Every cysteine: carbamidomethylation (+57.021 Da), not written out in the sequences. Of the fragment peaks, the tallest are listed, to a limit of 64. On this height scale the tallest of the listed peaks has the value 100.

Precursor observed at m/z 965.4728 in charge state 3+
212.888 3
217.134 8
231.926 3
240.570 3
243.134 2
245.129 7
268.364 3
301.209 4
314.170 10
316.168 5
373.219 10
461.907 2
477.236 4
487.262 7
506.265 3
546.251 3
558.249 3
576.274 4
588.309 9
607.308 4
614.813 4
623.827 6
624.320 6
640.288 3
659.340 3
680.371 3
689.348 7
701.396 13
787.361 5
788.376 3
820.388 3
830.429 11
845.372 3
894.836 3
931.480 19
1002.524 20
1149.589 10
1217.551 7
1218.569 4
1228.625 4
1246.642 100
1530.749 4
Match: ALEYYFLMDAFGNIPFATELTNPTR
Posterior probability: 99%
Calculated mass: 2893.3997 Da | Mass error: -1.1 ppm | Bond coverage: 15 of 24 | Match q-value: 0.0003 | Protein match: Outer membrane protein (PBR_0331, D8DXY2) | Location: 153-177 | Protein's organism: Segatella baroniae
Peaks accounted for:
212.888 3 ?
217.134 8 internal PF-CO
231.926 3 ?
240.570 3 ?
243.134 2 internal LE
245.129 7 internal PF
268.364 3 ?
301.209 4 ?
314.170 10 b3
316.168 5 ?
373.219 10 y3
461.907 2 ?
477.236 4 b4
487.262 7 y4
506.265 3 ?
546.251 3 ?
558.249 3 ?
576.274 4 ?
588.309 9 y5
607.308 4 ?
614.813 4 y11-H2O++
623.827 6 y11++
624.320 6 ?
640.288 3 b5
659.340 3 internal PFATEL
680.371 3 y12++
689.348 7 ?
701.396 13 y6
787.361 5 b6
788.376 3 ?
820.388 3 ?
830.429 11 y7
845.372 3 ?
894.836 3 ?
931.480 19 y8
1002.524 20 y9
1149.589 10 y10
1217.551 7 b10
1218.569 4 ?
1228.625 4 y11-H2O
1246.642 100 y11
1530.749 4 ?

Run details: The specimen is from Segatella baroniae B14. The protein sample was treated with trypsin for digestion. Mass spectrometer: Q Exactive HF. Fragmentation method: HCD.